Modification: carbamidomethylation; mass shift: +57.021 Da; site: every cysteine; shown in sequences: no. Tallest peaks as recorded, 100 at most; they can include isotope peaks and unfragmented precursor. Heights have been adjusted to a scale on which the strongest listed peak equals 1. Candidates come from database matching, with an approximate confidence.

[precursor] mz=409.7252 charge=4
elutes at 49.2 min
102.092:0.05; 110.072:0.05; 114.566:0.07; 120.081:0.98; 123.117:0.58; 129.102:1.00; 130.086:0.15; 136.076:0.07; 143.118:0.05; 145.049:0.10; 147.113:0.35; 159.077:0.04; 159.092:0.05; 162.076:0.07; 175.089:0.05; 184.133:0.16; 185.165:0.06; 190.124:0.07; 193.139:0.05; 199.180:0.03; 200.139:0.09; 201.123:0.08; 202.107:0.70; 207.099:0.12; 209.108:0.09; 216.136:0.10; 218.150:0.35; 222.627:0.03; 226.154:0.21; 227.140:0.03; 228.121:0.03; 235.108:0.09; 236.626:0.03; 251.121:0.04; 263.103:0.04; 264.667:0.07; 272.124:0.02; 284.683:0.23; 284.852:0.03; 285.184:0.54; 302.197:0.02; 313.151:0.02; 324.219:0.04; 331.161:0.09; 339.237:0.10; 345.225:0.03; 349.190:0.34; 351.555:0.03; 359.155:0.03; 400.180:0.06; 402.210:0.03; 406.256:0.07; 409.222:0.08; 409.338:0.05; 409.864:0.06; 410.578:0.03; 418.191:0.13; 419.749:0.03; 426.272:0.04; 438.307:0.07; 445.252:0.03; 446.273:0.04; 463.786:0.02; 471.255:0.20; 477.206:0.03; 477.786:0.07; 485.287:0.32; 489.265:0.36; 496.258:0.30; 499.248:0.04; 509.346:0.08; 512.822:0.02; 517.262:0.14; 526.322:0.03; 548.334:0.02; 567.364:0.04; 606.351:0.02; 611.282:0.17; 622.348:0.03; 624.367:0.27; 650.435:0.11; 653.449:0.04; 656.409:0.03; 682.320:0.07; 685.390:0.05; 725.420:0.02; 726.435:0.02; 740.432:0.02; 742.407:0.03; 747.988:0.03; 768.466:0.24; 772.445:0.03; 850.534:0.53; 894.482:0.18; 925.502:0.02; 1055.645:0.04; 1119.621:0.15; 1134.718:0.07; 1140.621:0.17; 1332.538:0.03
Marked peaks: 129.102: y1-H2O, 120.081: immonium F, 489.265: a5, 218.150: y2, 147.113: y1, 349.190: y3, 496.258: y4, 624.367: int PKLVAD, 894.482: y8, 611.282: y5, 1140.621: b11, 1119.621: y10, 130.086: y1-NH3, 517.262: b5, 418.191: b4, 216.136: b2, 339.237: int PKL, 331.161: b3, 200.139: y2-H2O, 201.123: y2-NH3, 509.346: int PKLVA, 477.786: b9^2, 438.307: int VPKL, 682.320: y6, 400.180: b4-H2O, 499.248: b5-H2O, 742.407: b7, 313.151: b3-H2O
Possible peptides:
  SKDSVPKLVADFMAK (99%)
Molecular formula: C73H122N18O22S
Calculated monoisotopic mass: 1634.8702 Da
Precursor mass error: +0.9 ppm
Share of listed intensity explained: 48%
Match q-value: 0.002
Protein: Alcohol dehydrogenase 1 (Adh1, P00329)
Residues: 325-339
Organism: Mus musculus

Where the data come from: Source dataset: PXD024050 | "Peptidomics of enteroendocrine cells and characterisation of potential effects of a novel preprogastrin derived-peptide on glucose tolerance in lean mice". Derived from Mus musculus. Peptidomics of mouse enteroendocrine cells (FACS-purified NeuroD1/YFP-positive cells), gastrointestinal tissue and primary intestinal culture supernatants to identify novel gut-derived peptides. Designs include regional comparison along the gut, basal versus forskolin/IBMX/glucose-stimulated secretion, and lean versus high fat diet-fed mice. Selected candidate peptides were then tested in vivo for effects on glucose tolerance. The analysis was done without digesting the sample with a protease. The instrument in this experiment was Q Exactive.